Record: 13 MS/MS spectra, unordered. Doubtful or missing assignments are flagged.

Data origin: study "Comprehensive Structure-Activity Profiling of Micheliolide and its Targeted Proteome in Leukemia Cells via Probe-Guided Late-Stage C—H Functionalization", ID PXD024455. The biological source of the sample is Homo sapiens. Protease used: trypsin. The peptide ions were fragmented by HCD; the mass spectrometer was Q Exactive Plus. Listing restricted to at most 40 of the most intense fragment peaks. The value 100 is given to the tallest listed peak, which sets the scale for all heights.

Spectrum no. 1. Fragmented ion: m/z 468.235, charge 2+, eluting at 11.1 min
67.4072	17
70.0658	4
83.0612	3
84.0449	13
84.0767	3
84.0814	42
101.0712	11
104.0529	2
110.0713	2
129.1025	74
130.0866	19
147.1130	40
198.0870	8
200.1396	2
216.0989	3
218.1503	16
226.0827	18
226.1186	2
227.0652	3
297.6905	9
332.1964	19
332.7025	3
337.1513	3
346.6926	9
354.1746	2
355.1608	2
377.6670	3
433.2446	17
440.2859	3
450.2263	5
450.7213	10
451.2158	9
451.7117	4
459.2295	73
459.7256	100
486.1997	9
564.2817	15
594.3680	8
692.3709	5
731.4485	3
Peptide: QDKMTNAK, confident, 99%
Intensity explained: 83%
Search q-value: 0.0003
Identified fragments: 84.04 imm(Q-NH3), 84.08 imm(K-NH3), 101.07 a1+, 104.05 imm(M), 129.10 y1-H2O+, 130.09 y1-NH3+, 147.11 y1+, 200.14 y2-H2O+, 216.10 a2+, 218.15 y2+, 226.08 b2-H2O+, 227.07 b2-NH3+, 332.20 y3+, 346.69 y6++, 354.17 b3-H2O+, 355.16 b3-NH3+, 433.24 y4+, 459.23 prec-H2O++, 459.73 prec-NH3++, 486.20 b4-NH3+, 564.28 y5+, 692.37 y6+

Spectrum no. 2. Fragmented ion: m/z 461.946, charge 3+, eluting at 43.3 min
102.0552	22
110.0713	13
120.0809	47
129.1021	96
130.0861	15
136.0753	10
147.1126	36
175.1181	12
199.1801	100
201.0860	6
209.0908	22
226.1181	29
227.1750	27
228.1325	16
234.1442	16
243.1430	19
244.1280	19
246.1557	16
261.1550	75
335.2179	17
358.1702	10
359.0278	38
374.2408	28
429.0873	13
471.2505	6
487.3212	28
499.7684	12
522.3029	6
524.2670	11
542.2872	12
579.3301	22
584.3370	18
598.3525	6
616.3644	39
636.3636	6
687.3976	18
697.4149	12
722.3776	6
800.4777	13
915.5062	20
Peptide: LLNKDLAELINK, confident, 99%
Intensity explained: 70%
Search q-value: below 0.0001
Identified fragments: 102.06 imm(E), 129.10 y1-H2O+, 130.09 y1-NH3+, 147.11 y1+, 199.18 a2+, 201.09 internal AE, 227.18 b2+, 228.13 internal LN, 243.14 y2-H2O+, 244.13 y2-NH3+, 261.16 y2+, 358.17 internal NKD, 374.24 y3+, 471.25 internal LNKD, 487.32 y4+, 522.30 y9++, 579.33 y10++, 584.34 b5+, 598.35 y5-H2O+, 616.36 y5+, 687.40 y6+, 697.41 b6+, 800.48 y7+, 915.51 y8+

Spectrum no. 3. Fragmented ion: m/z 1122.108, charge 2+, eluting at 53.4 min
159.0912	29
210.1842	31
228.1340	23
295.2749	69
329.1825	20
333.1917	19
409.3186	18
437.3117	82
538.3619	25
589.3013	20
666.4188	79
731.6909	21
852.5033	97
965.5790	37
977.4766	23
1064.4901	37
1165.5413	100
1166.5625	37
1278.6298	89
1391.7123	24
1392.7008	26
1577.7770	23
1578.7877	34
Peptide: RALMLPAVLQAPGNHQHPHR, tentative, 60%
Identified fragments: 852.50 b8+, 965.58 b9+, 1278.63 y11+, 1391.71 y12+

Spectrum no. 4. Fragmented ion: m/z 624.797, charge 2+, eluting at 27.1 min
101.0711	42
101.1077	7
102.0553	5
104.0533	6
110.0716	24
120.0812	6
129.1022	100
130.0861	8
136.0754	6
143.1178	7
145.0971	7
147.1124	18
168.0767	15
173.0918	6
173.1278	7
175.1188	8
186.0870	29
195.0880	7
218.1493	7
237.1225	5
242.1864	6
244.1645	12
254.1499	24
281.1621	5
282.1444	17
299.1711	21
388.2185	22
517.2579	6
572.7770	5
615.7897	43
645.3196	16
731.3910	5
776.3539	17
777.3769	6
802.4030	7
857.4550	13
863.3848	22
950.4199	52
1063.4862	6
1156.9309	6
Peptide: QGISSMQESGPK, confident, 99%
Intensity explained: 73%
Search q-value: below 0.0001
Identified fragments: 101.07 a1+, 101.11 imm(K), 102.06 imm(E), 104.05 imm(M), 129.10 y1-H2O+, 130.09 y1-NH3+, 147.11 y1+, 168.08 b2-H2O+, 186.09 b2+, 244.16 y2+, 281.16 b3-H2O+, 282.14 b3-NH3+, 299.17 b3+, 388.22 y4+, 517.26 y5+, 615.79 prec-H2O++, 645.32 y6+, 776.35 y7+, 863.38 y8+, 950.42 y9+

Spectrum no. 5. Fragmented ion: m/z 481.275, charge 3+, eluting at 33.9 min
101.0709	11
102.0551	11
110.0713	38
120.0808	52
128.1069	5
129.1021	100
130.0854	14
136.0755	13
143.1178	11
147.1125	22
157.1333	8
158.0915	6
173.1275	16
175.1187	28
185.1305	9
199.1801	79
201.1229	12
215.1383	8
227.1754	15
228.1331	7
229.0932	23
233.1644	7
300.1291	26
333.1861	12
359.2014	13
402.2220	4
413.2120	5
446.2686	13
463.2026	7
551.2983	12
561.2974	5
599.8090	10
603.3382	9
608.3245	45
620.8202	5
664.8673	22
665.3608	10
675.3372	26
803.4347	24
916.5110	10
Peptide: LINNAIKNDLASR, confident, 99%
Intensity explained: 49%
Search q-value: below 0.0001
Identified fragments: 158.09 y1-NH3+, 175.12 y1+, 199.18 a2+, 227.18 b2+, 228.13 internal IN, 229.09 internal NN, 300.13 internal NNA, 333.19 y3+, 402.22 y7++, 413.21 internal INNA, 446.27 y4+, 551.30 y10++, 561.30 y5+, 599.81 y11-NH3++, 608.32 y11++, 664.87 y12++, 675.34 y6+, 803.43 y7+, 916.51 y8+

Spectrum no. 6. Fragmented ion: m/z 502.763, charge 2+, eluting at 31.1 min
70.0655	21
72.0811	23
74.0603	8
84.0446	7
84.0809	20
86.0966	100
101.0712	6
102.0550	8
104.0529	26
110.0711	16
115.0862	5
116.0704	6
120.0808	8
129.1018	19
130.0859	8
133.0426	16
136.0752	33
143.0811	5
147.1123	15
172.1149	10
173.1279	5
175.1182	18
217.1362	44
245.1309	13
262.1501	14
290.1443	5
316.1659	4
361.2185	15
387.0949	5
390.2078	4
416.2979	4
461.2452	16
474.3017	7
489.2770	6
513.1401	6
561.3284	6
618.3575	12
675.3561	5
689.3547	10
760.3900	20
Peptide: MLAAESINR, confident, 99%
Intensity explained: 46%
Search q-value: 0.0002
Identified fragments: 84.04 imm(E-H2O), 86.10 imm(L/I), 102.06 imm(E), 104.05 imm(M), 115.09 internal AA-CO, 143.08 internal AA, 175.12 y1+, 217.14 a2+, 245.13 b2+, 316.17 b3+, 489.28 y4+, 689.35 y6+, 760.39 y7+

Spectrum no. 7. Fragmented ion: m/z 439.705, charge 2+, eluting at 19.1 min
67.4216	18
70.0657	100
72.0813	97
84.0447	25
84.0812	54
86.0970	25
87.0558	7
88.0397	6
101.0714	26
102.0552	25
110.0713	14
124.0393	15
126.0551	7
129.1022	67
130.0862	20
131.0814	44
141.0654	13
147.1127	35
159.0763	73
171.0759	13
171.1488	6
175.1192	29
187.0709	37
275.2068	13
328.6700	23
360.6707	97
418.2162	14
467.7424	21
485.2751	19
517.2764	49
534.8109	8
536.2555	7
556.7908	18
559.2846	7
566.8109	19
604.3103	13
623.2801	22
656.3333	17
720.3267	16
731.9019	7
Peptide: SAPSM[Oxidation]VDR, fairly confident, 95%
Intensity explained: 49%
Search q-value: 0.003
Identified fragments: 70.07 imm(P), 72.08 imm(V), 88.04 imm(D), 131.08 a2+, 141.07 b2-H2O+, 159.08 b2+, 175.12 y1+, 328.67 y6-CH4SO++, 360.67 y6++, 536.26 y4+, 559.28 y5-CH4SO+, 623.28 y5+, 656.33 y6-CH4SO+, 720.33 y6+

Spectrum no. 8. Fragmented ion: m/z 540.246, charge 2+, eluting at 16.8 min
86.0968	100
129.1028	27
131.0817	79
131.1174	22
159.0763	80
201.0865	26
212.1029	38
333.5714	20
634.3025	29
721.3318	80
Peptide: ASAESPSSESK, fairly confident, 90%
Intensity explained: 72%
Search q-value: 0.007
Identified fragments: 129.10 y1-H2O+, 131.08 a2+, 159.08 b2+, 201.09 internal AE, 212.10 b3-H2O+, 634.30 y6+, 721.33 y7+

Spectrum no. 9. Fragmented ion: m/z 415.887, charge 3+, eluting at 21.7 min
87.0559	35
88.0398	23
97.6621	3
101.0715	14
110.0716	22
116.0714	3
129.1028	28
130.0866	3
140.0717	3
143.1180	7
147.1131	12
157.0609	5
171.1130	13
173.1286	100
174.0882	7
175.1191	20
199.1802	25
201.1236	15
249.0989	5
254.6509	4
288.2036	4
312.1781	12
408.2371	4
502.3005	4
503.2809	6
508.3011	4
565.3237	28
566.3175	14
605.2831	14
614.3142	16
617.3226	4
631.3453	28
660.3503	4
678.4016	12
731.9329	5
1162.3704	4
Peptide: NSTQHLGPVHR, confident, 99%
Intensity explained: 32%
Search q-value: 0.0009
Identified fragments: 87.06 a1+, 101.07 imm(Q), 110.07 imm(H), 174.09 a2+, 175.12 y1+, 254.65 y4++, 312.18 y2+, 408.24 y7++, 508.30 y4+, 565.32 y5+, 678.40 y6+

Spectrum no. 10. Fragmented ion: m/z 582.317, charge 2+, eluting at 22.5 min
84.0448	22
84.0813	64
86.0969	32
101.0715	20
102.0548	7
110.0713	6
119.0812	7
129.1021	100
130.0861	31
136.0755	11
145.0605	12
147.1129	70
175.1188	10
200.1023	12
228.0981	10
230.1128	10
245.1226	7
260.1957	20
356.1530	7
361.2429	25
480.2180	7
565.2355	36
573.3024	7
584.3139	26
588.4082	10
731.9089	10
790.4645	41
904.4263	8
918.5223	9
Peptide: SGTQSDKVTLK, confident, 99%
Intensity explained: 77%
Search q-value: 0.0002
Identified fragments: 84.04 imm(Q-NH3), 84.08 imm(K-NH3), 86.10 imm(L/I), 101.07 imm(Q), 129.10 y1-H2O+, 130.09 y1-NH3+, 145.06 b2+, 147.11 y1+, 228.10 b3-H2O+, 230.11 internal TQ, 260.20 y2+, 356.15 b4-H2O+, 361.24 y3+, 588.41 y5+, 790.46 y7+, 904.43 b9+, 918.52 y8+

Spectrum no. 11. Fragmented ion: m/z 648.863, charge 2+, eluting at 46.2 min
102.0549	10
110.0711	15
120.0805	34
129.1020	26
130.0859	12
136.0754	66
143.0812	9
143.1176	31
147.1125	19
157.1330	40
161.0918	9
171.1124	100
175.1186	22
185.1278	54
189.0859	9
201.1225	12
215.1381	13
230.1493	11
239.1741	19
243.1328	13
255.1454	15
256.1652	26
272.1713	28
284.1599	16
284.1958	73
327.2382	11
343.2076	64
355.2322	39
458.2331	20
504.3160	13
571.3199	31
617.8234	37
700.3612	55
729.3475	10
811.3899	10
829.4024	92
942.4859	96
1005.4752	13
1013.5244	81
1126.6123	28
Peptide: VALALEELDAPR, confident, 99%
Intensity explained: 74%
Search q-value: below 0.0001
Identified fragments: 102.05 imm(E), 143.12 a2+, 157.13 internal AL-CO, 171.11 b2+, 175.12 y1+, 185.13 internal AL, 215.14 internal LE-CO, 243.13 internal LE, 255.15 y2-NH3+, 256.17 internal ALA, 272.17 y2+, 284.20 b3+, 327.24 a4+, 343.21 y3+, 355.23 b4+, 458.23 y4+, 571.32 y5+, 700.36 y6+, 811.39 y7-H2O+, 829.40 y7+, 942.49 y8+, 1013.52 y9+, 1126.61 y10+

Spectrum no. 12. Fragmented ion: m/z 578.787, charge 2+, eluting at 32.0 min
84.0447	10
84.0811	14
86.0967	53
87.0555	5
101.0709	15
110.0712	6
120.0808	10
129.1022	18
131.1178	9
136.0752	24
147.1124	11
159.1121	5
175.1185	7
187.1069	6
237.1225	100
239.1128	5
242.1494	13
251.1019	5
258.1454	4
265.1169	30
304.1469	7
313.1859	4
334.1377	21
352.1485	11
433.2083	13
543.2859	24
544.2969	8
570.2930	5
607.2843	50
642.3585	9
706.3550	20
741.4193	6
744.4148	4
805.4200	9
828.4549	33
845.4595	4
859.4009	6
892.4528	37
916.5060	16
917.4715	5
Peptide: TYSVVPM[Oxidation]TSR, confident, 99%
Intensity explained: 65%
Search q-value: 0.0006
Identified fragments: 136.08 imm(Y), 159.11 internal SV-CO, 175.12 y1+, 187.11 internal SV, 237.12 a2+, 251.10 internal YS, 265.12 b2+, 304.15 y5++, 334.14 b3-H2O+, 352.15 b3+, 433.21 b4-H2O+, 543.29 y5-CH4SO+, 607.28 y5+, 642.36 y6-CH4SO+, 706.36 y6+, 741.42 y7-CH4SO+, 805.42 y7+, 828.45 y8-CH4SO+, 892.45 y8+

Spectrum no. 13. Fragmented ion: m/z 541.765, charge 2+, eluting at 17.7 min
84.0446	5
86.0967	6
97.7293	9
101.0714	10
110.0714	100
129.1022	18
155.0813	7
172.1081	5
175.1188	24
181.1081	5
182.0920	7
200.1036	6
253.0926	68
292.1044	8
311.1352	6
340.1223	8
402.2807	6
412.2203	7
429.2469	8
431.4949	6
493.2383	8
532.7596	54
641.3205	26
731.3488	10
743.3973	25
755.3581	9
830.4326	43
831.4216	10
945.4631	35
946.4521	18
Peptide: HDSPEDVKR, confident, 99%
Intensity explained: 66%
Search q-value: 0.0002
Identified fragments: 84.04 imm(E-H2O), 110.07 imm(H), 175.12 y1+, 253.09 b2+, 340.12 b3+, 402.28 y3+, 532.76 prec-H2O++, 743.40 y6+, 830.43 y7+, 945.46 y8+